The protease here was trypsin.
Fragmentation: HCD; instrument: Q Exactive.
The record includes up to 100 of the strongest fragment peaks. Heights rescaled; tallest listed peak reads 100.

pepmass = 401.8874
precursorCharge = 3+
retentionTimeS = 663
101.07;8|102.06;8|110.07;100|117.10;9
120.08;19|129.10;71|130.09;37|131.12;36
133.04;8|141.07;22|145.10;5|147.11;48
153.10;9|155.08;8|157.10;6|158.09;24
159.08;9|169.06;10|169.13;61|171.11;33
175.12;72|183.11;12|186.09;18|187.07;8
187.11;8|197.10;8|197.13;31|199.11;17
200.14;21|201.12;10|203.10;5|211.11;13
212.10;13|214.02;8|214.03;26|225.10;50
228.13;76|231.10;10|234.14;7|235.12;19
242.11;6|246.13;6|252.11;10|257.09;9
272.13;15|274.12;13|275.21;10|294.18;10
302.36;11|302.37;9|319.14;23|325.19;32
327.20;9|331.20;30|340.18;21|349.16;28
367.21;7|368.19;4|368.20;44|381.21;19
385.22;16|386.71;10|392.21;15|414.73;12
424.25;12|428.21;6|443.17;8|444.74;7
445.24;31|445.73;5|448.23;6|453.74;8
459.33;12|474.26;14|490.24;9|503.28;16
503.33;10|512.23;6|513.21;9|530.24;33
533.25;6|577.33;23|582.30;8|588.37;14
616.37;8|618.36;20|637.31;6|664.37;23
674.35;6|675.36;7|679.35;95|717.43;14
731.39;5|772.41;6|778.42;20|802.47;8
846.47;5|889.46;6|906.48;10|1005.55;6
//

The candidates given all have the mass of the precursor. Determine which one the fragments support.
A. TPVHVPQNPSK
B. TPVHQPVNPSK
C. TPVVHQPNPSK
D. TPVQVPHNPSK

D, sequence TPVQVPHNPSK. Count the b and y ions that match: 10 for A, 10 for B, 9 for C and 13 for D.

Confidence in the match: high, 99%
Peak annotations: 147.11 -> y1+; 234.14 -> y2+; 331.20 -> y3+; 445.24 -> y4+; 582.30 -> y5+; 679.35 -> y6+; 340.18 -> y6++; 778.42 -> y7+; 906.48 -> y8+; 453.74 -> y8++; 1005.55 -> y9+; 503.28 -> y9++; 368.20 -> y10+++; 199.11 -> b2+; 129.10 -> y1-H2O+; 130.09 -> y1-NH3+; 157.10 -> y3-H2O++; 428.21 -> y4-NH3+; 889.46 -> y8-NH3+; 444.74 -> y8-H2O++; 171.11 -> a2+; 325.19 -> PVQ internal; 327.20 -> VQV internal; 349.16 -> PHN internal; 424.25 -> PVQV internal; 448.23 -> VPHN internal; 533.25 -> PHNPS internal; 101.07 -> Q immonium; 110.07 -> H immonium